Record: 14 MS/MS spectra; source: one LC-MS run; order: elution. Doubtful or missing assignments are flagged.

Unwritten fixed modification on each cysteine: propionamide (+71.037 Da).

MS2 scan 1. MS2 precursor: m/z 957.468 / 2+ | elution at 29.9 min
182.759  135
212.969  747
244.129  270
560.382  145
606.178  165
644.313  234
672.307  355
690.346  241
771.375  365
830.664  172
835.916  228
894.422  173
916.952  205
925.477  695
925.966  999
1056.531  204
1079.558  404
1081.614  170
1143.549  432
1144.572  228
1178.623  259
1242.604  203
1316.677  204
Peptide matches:
#1 SGVYQHVSGEIM[+15.9949]GGHAIR (highly likely, 90%)
Modified residues: oxidation on M12; Theoretical neutral mass: 1912.9214 Da; Matched intensity: 44%; From protein: Cathepsin B (CTSB, P07688); Measured neutral mass: 1912.921 Da; Residues whose order the peaks leave open: S1-V3, Y4-Q5, G9-R18
Identified fragments:
182.759  135 = none
212.969  747 = none
244.129  270 = b3
560.382  145 = none
606.178  165 = none
644.313  234 = a6
672.307  355 = b6
690.346  241 = y13²⁺
771.375  365 = b7
830.664  172 = none
835.916  228 = y15²⁺
894.422  173 = none
916.952  205 = none
925.477  695 = none
925.966  999 = none
1056.531  204 = y10
1079.558  404 = y11-CH4SO
1081.614  170 = none
1143.549  432 = y11
1144.572  228 = none
1178.623  259 = y12-CH4SO
1242.604  203 = y12
1316.677  204 = none

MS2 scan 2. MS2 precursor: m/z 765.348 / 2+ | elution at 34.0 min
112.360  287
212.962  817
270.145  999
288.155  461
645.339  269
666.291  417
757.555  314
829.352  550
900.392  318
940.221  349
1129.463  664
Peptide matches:
#1 TSVLNDAYENM[+15.9949]TR (highly likely, 90%)
Modified residues: oxidation on M11; Theoretical neutral mass: 1528.6828 Da; Matched intensity: 63%; From protein: Nesprin-2 (SYNE2, F1MF78); Measured neutral mass: 1528.681 Da; Residues whose order the peaks leave open: T1-V3, N5-D6, E9-R13
Identified fragments:
112.360  287 = none
212.962  817 = none
270.145  999 = b3-H2O
288.155  461 = b3
645.339  269 = none
666.291  417 = y5
757.555  314 = none
829.352  550 = y6
900.392  318 = y7
940.221  349 = none
1129.463  664 = y9

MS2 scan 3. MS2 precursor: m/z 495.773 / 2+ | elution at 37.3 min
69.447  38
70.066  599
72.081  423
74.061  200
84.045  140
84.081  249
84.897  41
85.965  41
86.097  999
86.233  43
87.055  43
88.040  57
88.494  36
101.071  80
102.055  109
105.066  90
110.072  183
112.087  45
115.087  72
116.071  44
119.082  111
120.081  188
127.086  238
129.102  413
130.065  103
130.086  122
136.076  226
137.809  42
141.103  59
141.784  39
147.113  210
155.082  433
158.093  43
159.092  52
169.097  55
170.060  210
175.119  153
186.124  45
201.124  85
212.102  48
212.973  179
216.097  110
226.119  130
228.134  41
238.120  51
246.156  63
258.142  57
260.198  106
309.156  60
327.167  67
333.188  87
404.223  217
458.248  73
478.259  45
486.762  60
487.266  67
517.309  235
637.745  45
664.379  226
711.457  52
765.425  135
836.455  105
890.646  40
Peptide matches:
#1 GPATFLAASR (almost certain, 99%)
Modified residues: none; Theoretical neutral mass: 989.5294 Da; Matched intensity: 51%; From protein: Thrombomodulin (A0A3Q1MBI9); Measured neutral mass: 989.531 Da; Residues whose order the peaks leave open: G1-P2, A8-S9
Identified fragments:
69.447  38 = none
70.066  599 = immonium P
72.081  423 = none
74.061  200 = immonium T
84.045  140 = none
84.081  249 = none
84.897  41 = none
85.965  41 = none
86.097  999 = immonium L/I
86.233  43 = none
87.055  43 = none
88.040  57 = none
88.494  36 = none
101.071  80 = none
102.055  109 = none
105.066  90 = none
110.072  183 = none
112.087  45 = immonium R-NH3
115.087  72 = none
116.071  44 = none
119.082  111 = none
120.081  188 = immonium F
127.086  238 = a2
129.102  413 = none
130.065  103 = none
130.086  122 = none
136.076  226 = none
137.809  42 = none
141.103  59 = internal PA-CO
141.784  39 = none
147.113  210 = none
155.082  433 = b2
158.093  43 = y1-NH3
159.092  52 = none
169.097  55 = internal PA
170.060  210 = none
175.119  153 = y1
186.124  45 = none
201.124  85 = none
212.102  48 = none
212.973  179 = none
216.097  110 = none
226.119  130 = b3
228.134  41 = none
238.120  51 = none
246.156  63 = none
258.142  57 = none
260.198  106 = none
309.156  60 = b4-H2O
327.167  67 = b4
333.188  87 = y3
404.223  217 = y4
458.248  73 = none
478.259  45 = none
486.762  60 = precursor-H2O²⁺
487.266  67 = precursor-H2O²⁺+i
517.309  235 = y5
637.745  45 = none
664.379  226 = y6
711.457  52 = none
765.425  135 = y7
836.455  105 = y8
890.646  40 = none

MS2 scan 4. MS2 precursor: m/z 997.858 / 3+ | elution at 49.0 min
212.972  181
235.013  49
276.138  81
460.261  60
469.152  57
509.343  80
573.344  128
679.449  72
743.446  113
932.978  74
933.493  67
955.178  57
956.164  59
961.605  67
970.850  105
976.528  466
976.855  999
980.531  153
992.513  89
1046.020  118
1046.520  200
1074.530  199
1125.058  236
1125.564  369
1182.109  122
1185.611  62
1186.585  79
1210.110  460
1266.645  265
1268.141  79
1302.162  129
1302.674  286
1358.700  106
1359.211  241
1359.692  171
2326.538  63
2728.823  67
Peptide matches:
#1 KM[+15.9949]LALGITGPEGHELSRPEAVEAEATLR (highly likely, 90%)
Modified residues: oxidation on M2; Theoretical neutral mass: 2990.5495 Da; Matched intensity: 76%; From protein: Dihydropyrimidinase (DPYS, E1BFN6); Measured neutral mass: 2990.552 Da; Residues whose order the peaks leave open: K1-M2, L3-A4, G6-I7, P10-E11, G12-R17, P18-E24, T26-R28
Identified fragments:
212.972  181 = none
235.013  49 = none
276.138  81 = b2
460.261  60 = b4
469.152  57 = none
509.343  80 = b5-CH4SO
573.344  128 = b5
679.449  72 = b7-CH4SO
743.446  113 = b7
932.978  74 = y17²⁺
933.493  67 = none
955.178  57 = none
956.164  59 = none
961.605  67 = none
970.850  105 = none
976.528  466 = precursor-CH4SO³⁺
976.855  999 = precursor-CH4SO³⁺+i
980.531  153 = none
992.513  89 = none
1046.020  118 = y19²⁺
1046.520  200 = y19²⁺+i
1074.530  199 = y20²⁺
1125.058  236 = y21²⁺
1125.564  369 = y21²⁺+i
1182.109  122 = none
1185.611  62 = y11
1186.585  79 = none
1210.110  460 = y23²⁺
1266.645  265 = b24²⁺
1268.141  79 = none
1302.162  129 = b25²⁺
1302.674  286 = b25²⁺+i
1358.700  106 = y26²⁺
1359.211  241 = y26²⁺+i
1359.692  171 = none
2326.538  63 = none
2728.823  67 = none

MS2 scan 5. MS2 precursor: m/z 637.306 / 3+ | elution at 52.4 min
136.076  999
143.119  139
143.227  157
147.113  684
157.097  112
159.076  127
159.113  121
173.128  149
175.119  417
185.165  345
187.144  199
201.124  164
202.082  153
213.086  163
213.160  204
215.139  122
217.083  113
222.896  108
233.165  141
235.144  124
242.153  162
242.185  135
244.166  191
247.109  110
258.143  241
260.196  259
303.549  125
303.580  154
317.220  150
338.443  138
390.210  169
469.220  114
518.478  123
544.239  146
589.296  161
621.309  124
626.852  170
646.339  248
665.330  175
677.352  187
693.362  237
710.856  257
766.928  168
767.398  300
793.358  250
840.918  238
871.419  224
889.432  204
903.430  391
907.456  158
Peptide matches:
#1 NDM[+15.9949]LERVEETTMQGLK (almost certain, 98%)
Modified residues: oxidation on M3; Theoretical neutral mass: 1908.8921 Da; Matched intensity: 26%; From protein: Very long-chain specific acyl-CoA dehydrogenase, mitochondrial (ACADVL, P48818); Measured neutral mass: 1908.896 Da; Residues whose order the peaks leave open: N1-D2, R6-E8, E9-Q13
Identified fragments:
136.076  999 = none
143.119  139 = none
143.227  157 = none
147.113  684 = y1
157.097  112 = none
159.076  127 = none
159.113  121 = y3²⁺
173.128  149 = none
175.119  417 = none
185.165  345 = none
187.144  199 = none
201.124  164 = none
202.082  153 = a2
213.086  163 = none
213.160  204 = none
215.139  122 = none
217.083  113 = none
222.896  108 = none
233.165  141 = none
235.144  124 = none
242.153  162 = none
242.185  135 = y2-H2O
244.166  191 = none
247.109  110 = none
258.143  241 = none
260.196  259 = y2
303.549  125 = none
303.580  154 = none
317.220  150 = y3
338.443  138 = none
390.210  169 = none
469.220  114 = none
518.478  123 = none
544.239  146 = none
589.296  161 = none
621.309  124 = none
626.852  170 = none
646.339  248 = y11²⁺
665.330  175 = none
677.352  187 = none
693.362  237 = none
710.856  257 = y12²⁺
766.928  168 = none
767.398  300 = y13²⁺
793.358  250 = none
840.918  238 = y14²⁺
871.419  224 = none
889.432  204 = none
903.430  391 = none
907.456  158 = y8

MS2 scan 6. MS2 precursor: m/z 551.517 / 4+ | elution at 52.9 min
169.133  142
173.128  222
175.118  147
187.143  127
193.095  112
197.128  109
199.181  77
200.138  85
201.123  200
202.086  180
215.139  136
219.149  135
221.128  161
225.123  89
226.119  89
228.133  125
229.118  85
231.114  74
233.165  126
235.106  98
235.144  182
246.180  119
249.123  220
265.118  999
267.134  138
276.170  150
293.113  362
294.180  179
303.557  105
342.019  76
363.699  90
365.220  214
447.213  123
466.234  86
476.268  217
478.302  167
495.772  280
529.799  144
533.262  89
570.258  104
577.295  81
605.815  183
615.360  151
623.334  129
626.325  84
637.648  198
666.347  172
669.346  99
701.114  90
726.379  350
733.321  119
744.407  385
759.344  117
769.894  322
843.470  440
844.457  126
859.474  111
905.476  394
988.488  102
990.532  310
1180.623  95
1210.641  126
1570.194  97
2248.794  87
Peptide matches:
#1 YESEKNNGAGYFVEHLAFK (almost certain, 99%)
Modified residues: none; Theoretical neutral mass: 2202.0382 Da; Matched intensity: 39%; From protein: Cytochrome b-c1 complex subunit 1, mitochondrial (UQCRC1, P31800); Measured neutral mass: 2202.039 Da; Residues whose order the peaks leave open: Y1-E2, S3-A9, F18-K19
Identified fragments:
169.133  142 = none
173.128  222 = none
175.118  147 = none
187.143  127 = none
193.095  112 = none
197.128  109 = none
199.181  77 = none
200.138  85 = none
201.123  200 = none
202.086  180 = none
215.139  136 = none
219.149  135 = none
221.128  161 = none
225.123  89 = none
226.119  89 = none
228.133  125 = none
229.118  85 = none
231.114  74 = none
233.165  126 = none
235.106  98 = none
235.144  182 = none
246.180  119 = none
249.123  220 = none
265.118  999 = a2
267.134  138 = none
276.170  150 = y2-H2O
293.113  362 = b2
294.180  179 = y2
303.557  105 = none
342.019  76 = none
363.699  90 = y6-H2O²⁺
365.220  214 = y3
447.213  123 = none
466.234  86 = none
476.268  217 = none
478.302  167 = y4
495.772  280 = y8²⁺
529.799  144 = none
533.262  89 = none
570.258  104 = none
577.295  81 = y9²⁺
605.815  183 = y10²⁺
615.360  151 = y5
623.334  129 = none
626.325  84 = none
637.648  198 = y17³⁺
666.347  172 = none
669.346  99 = none
701.114  90 = none
726.379  350 = none
733.321  119 = b6-H2O
744.407  385 = y6
759.344  117 = none
769.894  322 = none
843.470  440 = y7
844.457  126 = none
859.474  111 = none
905.476  394 = none
988.488  102 = none
990.532  310 = y8
1180.623  95 = none
1210.641  126 = none
1570.194  97 = none
2248.794  87 = none

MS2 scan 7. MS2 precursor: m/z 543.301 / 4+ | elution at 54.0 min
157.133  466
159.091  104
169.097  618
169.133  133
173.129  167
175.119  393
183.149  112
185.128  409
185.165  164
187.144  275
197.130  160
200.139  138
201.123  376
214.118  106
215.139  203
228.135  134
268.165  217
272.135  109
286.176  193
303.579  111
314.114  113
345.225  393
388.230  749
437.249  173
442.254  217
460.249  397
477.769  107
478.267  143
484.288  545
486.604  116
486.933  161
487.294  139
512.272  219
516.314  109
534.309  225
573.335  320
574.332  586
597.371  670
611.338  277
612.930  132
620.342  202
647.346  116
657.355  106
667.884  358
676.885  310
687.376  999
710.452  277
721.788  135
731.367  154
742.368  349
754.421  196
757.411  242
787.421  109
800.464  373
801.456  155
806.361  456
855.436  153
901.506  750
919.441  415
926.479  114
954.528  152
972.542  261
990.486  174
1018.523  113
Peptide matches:
#1 REVVILFSAHSLPM[+15.9949]SVVNR (almost certain, 99%)
Modified residues: oxidation on M14; Theoretical neutral mass: 2169.1728 Da; Matched intensity: 32%; From protein: Ferrochelatase, mitochondrial (FECH, P22600); Measured neutral mass: 2169.175 Da; Residues whose order the peaks leave open: R1-V4, F7-H10, P13-M14, V17-N18
Identified fragments:
157.133  466 = none
159.091  104 = none
169.097  618 = none
169.133  133 = none
173.129  167 = none
175.119  393 = y1
183.149  112 = none
185.128  409 = none
185.165  164 = none
187.144  275 = none
197.130  160 = none
200.139  138 = none
201.123  376 = none
214.118  106 = none
215.139  203 = none
228.135  134 = none
268.165  217 = internal SVV-H2O
272.135  109 = y2-NH3
286.176  193 = internal SVV
303.579  111 = none
314.114  113 = none
345.225  393 = none
388.230  749 = y3
437.249  173 = none
442.254  217 = none
460.249  397 = none
477.769  107 = none
478.267  143 = none
484.288  545 = b4
486.604  116 = none
486.933  161 = none
487.294  139 = y4
512.272  219 = none
516.314  109 = none
534.309  225 = none
573.335  320 = none
574.332  586 = y5
597.371  670 = b5
611.338  277 = b11-H2O²⁺
612.930  132 = none
620.342  202 = b11²⁺
647.346  116 = none
657.355  106 = none
667.884  358 = b12-H2O²⁺
676.885  310 = b12²⁺
687.376  999 = none
710.452  277 = b6
721.788  135 = none
731.367  154 = none
742.368  349 = none
754.421  196 = y7-CH4SO
757.411  242 = none
787.421  109 = y14²⁺
800.464  373 = none
801.456  155 = none
806.361  456 = none
855.436  153 = none
901.506  750 = none
919.441  415 = none
926.479  114 = none
954.528  152 = none
972.542  261 = none
990.486  174 = none
1018.523  113 = y9

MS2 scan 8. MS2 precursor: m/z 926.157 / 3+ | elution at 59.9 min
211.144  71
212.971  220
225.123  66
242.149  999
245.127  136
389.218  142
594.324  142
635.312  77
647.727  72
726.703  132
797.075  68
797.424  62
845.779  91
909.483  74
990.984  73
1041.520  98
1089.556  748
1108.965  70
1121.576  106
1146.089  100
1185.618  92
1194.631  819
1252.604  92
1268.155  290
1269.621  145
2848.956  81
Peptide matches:
#1 LQFPLPTSQRPLEPGTPHWANYVK (highly likely, 90%)
Modified residues: none; Theoretical neutral mass: 2775.4497 Da; Matched intensity: 79%; From protein: Galactokinase (GALK1, A6H768); Measured neutral mass: 2775.449 Da; Residues whose order the peaks leave open: L1-Q2, P6-E13, P14-W19, A20-K24
Identified fragments:
211.144  71 = internal PL
212.971  220 = none
225.123  66 = b2-NH3
242.149  999 = b2
245.127  136 = internal FP
389.218  142 = b3
594.324  142 = y5
635.312  77 = y11²⁺
647.727  72 = none
726.703  132 = none
797.075  68 = none
797.424  62 = none
845.779  91 = y22³⁺
909.483  74 = none
990.984  73 = none
1041.520  98 = none
1089.556  748 = y19²⁺
1108.965  70 = none
1121.576  106 = none
1146.089  100 = y20²⁺
1185.618  92 = y21-H2O²⁺
1194.631  819 = y21²⁺
1252.604  92 = y11-NH3
1268.155  290 = y22²⁺
1269.621  145 = y11
2848.956  81 = none

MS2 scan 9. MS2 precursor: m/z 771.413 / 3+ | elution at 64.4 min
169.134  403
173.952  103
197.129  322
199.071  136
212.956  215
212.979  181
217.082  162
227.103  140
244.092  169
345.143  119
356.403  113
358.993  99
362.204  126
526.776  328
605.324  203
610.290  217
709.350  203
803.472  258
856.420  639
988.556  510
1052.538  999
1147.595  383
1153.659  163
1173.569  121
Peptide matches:
#1 VKDVYVVTDQIPVFVTM[+15.9949]SQK (highly likely, 90%)
Modified residues: oxidation on M17; Theoretical neutral mass: 2311.2134 Da; Matched intensity: 72%; From protein: Transmembrane glycoprotein NMB (GPNMB, A0AAA9T0T2); Measured neutral mass: 2311.217 Da; Residues whose order the peaks leave open: V1-Y5, T8-Q10, P12-V13, T16-M17, S18-K20
Identified fragments:
169.134  403 = internal PV-CO
173.952  103 = none
197.129  322 = internal PV
199.071  136 = internal TD-H2O
212.956  215 = none
212.979  181 = none
217.082  162 = internal TD
227.103  140 = none
244.092  169 = internal DQ
345.143  119 = none
356.403  113 = none
358.993  99 = none
362.204  126 = y3
526.776  328 = y9²⁺
605.324  203 = b5
610.290  217 = y5
709.350  203 = y6
803.472  258 = b7
856.420  639 = y7
988.556  510 = none
1052.538  999 = y9
1147.595  383 = b10
1153.659  163 = none
1173.569  121 = none

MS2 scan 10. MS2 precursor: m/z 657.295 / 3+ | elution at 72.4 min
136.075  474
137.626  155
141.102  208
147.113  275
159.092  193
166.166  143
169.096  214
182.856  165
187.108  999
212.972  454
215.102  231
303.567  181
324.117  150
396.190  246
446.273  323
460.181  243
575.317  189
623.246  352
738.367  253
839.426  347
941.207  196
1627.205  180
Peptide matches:
#1 DVPASGM[+15.9949]YFM[+15.9949]TYEWLK (highly likely, 90%)
Modified residues: oxidation on M7 and oxidation on M10; Theoretical neutral mass: 1968.8638 Da; Matched intensity: 66%; From protein: Mitochondrial carnitine/acylcarnitine carrier protein (SLC25A20, Q3SZA4); Measured neutral mass: 1968.863 Da; Residues whose order the peaks leave open: D1-V2, P3-M10, T11-Y12, W14-L15
Identified fragments:
136.075  474 = immonium Y
137.626  155 = none
141.102  208 = internal PA-CO
147.113  275 = y1
159.092  193 = immonium W
166.166  143 = none
169.096  214 = internal PA
182.856  165 = none
187.108  999 = a2
212.972  454 = none
215.102  231 = b2
303.567  181 = none
324.117  150 = none
396.190  246 = none
446.273  323 = y3
460.181  243 = internal PASGM[+15.9949]
575.317  189 = y4
623.246  352 = internal PASGM[+15.9949]Y
738.367  253 = none
839.426  347 = y6
941.207  196 = none
1627.205  180 = none

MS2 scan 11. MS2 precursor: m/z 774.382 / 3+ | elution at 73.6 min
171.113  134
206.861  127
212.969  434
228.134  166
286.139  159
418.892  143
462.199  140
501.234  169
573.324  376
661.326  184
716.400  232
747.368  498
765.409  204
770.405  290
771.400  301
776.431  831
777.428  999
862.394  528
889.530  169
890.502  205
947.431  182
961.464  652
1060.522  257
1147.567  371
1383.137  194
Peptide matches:
#1 GLTDNFAEVQVSVVDCPDLTK (highly likely, 90%)
Modified residues: only the fixed ones; Theoretical neutral mass: 2320.1257 Da; Matched intensity: 42%; Measured neutral mass: 2320.124 Da; Residues whose order the peaks leave open: G1-L2, T3-N5, F6-V9, Q10-V11, P17-K21
Identified fragments:
171.113  134 = b2
206.861  127 = none
212.969  434 = none
228.134  166 = none
286.139  159 = none
418.892  143 = none
462.199  140 = internal NFAE
501.234  169 = b5
573.324  376 = y5
661.326  184 = none
716.400  232 = none
747.368  498 = y6
765.409  204 = none
770.405  290 = none
771.400  301 = none
776.431  831 = none
777.428  999 = none
862.394  528 = y7
889.530  169 = none
890.502  205 = none
947.431  182 = b9
961.464  652 = y8
1060.522  257 = y9
1147.567  371 = y10
1383.137  194 = none

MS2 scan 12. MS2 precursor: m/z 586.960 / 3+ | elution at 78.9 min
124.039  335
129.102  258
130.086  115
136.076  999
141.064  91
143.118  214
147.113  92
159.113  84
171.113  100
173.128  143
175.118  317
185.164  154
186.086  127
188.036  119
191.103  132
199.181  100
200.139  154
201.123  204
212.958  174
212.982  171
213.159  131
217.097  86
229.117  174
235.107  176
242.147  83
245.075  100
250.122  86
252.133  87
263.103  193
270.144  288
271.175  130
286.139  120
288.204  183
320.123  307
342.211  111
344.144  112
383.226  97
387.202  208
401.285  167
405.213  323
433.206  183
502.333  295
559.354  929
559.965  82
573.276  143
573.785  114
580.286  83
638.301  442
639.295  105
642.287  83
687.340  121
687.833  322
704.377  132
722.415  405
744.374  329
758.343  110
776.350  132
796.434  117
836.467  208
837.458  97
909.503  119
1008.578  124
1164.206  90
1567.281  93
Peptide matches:
#1 FDGIVEDFNYGTLLR (almost certain, 99%)
Modified residues: none; Theoretical neutral mass: 1757.8625 Da; Matched intensity: 43%; Measured neutral mass: 1757.858 Da; Residues whose order the peaks leave open: F1-D2, V5-D7
Identified fragments:
124.039  335 = none
129.102  258 = none
130.086  115 = none
136.076  999 = immonium Y
141.064  91 = none
143.118  214 = none
147.113  92 = none
159.113  84 = none
171.113  100 = none
173.128  143 = none
175.118  317 = y1
185.164  154 = none
186.086  127 = none
188.036  119 = none
191.103  132 = none
199.181  100 = none
200.139  154 = none
201.123  204 = none
212.958  174 = none
212.982  171 = none
213.159  131 = none
217.097  86 = none
229.117  174 = none
235.107  176 = a2
242.147  83 = none
245.075  100 = none
250.122  86 = none
252.133  87 = none
263.103  193 = b2
270.144  288 = none
271.175  130 = y2-NH3
286.139  120 = internal DGI
288.204  183 = y2
320.123  307 = b3
342.211  111 = none
344.144  112 = internal VED
383.226  97 = none
387.202  208 = none
401.285  167 = y3
405.213  323 = a4
433.206  183 = b4
502.333  295 = y4
559.354  929 = y5
559.965  82 = none
573.276  143 = none
573.785  114 = none
580.286  83 = none
638.301  442 = none
639.295  105 = none
642.287  83 = none
687.340  121 = none
687.833  322 = none
704.377  132 = none
722.415  405 = y6
744.374  329 = none
758.343  110 = none
776.350  132 = b7
796.434  117 = none
836.467  208 = y7
837.458  97 = none
909.503  119 = none
1008.578  124 = none
1164.206  90 = none
1567.281  93 = none

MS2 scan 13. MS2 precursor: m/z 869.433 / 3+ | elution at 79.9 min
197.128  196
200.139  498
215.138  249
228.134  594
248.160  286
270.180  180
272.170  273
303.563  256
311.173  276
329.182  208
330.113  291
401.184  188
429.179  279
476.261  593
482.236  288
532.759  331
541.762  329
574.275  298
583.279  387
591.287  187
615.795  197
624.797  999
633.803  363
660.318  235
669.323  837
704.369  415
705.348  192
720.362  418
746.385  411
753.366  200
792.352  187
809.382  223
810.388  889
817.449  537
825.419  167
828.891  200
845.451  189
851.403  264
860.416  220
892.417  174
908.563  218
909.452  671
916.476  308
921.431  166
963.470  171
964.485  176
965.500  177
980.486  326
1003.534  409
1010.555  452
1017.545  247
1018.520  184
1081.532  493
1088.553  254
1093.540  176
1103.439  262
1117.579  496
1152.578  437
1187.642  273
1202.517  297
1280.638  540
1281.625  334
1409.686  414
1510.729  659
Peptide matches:
#1 QM[+15.9949]AVSYITATTTAVATAVGMNM[+15.9949]LTK (about even, 55%)
#2 QM[+15.9949]AVSYITATTTAVATAVGM[+15.9949]NMLTK (less likely, 35%)
From protein: Sideroflexin-2 (SFXN2, Q5EA43); Measured neutral mass: 2605.277 Da
Identified fragments (first sequence):
197.128  196 = none
200.139  498 = none
215.138  249 = none
228.134  594 = internal AVG
248.160  286 = y2
270.180  180 = none
272.170  273 = none
303.563  256 = none
311.173  276 = none
329.182  208 = internal TAVG
330.113  291 = b3-NH3
401.184  188 = none
429.179  279 = b4-NH3
476.261  593 = none
482.236  288 = y9-NH3²⁺
532.759  331 = y10-NH3²⁺
541.762  329 = none
574.275  298 = none
583.279  387 = none
591.287  187 = none
615.795  197 = none
624.797  999 = none
633.803  363 = none
660.318  235 = none
669.323  837 = none
704.369  415 = none
705.348  192 = none
720.362  418 = none
746.385  411 = y7-CH4SO
753.366  200 = y6
792.352  187 = b7-NH3
809.382  223 = b7
810.388  889 = y7
817.449  537 = none
825.419  167 = none
828.891  200 = none
845.451  189 = y8-CH4SO
851.403  264 = none
860.416  220 = none
892.417  174 = b8-H2O
908.563  218 = none
909.452  671 = y8
916.476  308 = none
921.431  166 = none
963.470  171 = b9-H2O
964.485  176 = none
965.500  177 = none
980.486  326 = y9
1003.534  409 = none
1010.555  452 = none
1017.545  247 = none
1018.520  184 = b10-CH4SO
1081.532  493 = y10
1088.553  254 = none
1093.540  176 = none
1103.439  262 = none
1117.579  496 = none
1152.578  437 = y11
1187.642  273 = y12-CH4SO
1202.517  297 = none
1280.638  540 = none
1281.625  334 = none
1409.686  414 = none
1510.729  659 = none

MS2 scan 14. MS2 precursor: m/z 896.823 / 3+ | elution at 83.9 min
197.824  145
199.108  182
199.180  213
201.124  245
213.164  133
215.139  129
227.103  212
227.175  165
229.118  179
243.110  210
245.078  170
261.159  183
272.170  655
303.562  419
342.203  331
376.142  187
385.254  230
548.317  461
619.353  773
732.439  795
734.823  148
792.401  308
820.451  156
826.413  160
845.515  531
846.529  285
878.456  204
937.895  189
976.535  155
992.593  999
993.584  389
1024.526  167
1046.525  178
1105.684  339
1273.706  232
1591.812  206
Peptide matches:
#1 LLDLSSNQLIDENQLFLIAYLPR (highly likely, 90%)
Modified residues: none; Theoretical neutral mass: 2687.4534 Da; Matched intensity: 61%; From protein: Tubulin-specific chaperone E (TBCE, Q32KS0); Measured neutral mass: 2687.447 Da; Residues whose order the peaks leave open: L4-Q14, P22-R23
Identified fragments:
197.824  145 = none
199.108  182 = none
199.180  213 = a2
201.124  245 = internal LS
213.164  133 = none
215.139  129 = none
227.103  212 = none
227.175  165 = b2
229.118  179 = internal LD
243.110  210 = internal NQ
245.078  170 = internal DE
261.159  183 = internal LF
272.170  655 = y2
303.562  419 = none
342.203  331 = b3
376.142  187 = none
385.254  230 = y3
548.317  461 = y4
619.353  773 = y5
732.439  795 = y6
734.823  148 = none
792.401  308 = none
820.451  156 = none
826.413  160 = none
845.515  531 = y7
846.529  285 = none
878.456  204 = none
937.895  189 = none
976.535  155 = none
992.593  999 = y8
993.584  389 = none
1024.526  167 = none
1046.525  178 = none
1105.684  339 = y9
1273.706  232 = none
1591.812  206 = none

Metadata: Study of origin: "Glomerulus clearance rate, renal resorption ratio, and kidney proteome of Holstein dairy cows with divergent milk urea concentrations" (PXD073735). The sample was obtained from Bos taurus. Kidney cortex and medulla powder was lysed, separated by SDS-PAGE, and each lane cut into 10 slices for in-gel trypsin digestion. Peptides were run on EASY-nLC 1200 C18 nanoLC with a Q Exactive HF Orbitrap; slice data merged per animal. Recorded for this sample: strain: German Holstein; material: kidney cortex and medulla; medium: total mixed ration, 15% crude protein. The digestion used trypsin. The instrument in this experiment was Q Exactive HF.